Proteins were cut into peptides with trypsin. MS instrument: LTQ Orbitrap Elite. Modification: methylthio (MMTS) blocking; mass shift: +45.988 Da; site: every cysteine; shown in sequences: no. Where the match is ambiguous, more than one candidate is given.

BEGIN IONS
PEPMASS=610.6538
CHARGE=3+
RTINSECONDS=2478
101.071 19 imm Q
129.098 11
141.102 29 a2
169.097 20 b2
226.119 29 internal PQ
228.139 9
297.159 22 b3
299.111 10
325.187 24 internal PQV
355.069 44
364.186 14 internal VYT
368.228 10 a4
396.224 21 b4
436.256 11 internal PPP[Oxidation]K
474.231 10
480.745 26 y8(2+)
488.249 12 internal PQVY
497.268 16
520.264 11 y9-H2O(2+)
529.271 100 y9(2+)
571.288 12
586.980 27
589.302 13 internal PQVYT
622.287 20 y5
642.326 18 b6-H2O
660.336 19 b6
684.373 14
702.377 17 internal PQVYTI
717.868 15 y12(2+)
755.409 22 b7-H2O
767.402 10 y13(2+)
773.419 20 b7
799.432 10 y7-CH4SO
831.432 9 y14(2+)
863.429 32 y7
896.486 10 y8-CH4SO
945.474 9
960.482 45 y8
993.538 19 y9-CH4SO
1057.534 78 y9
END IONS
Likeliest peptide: APQVYTIPPP[Oxidation]KEQM[Oxidation]AK - moderate
Neutral mass: 1828.940 Da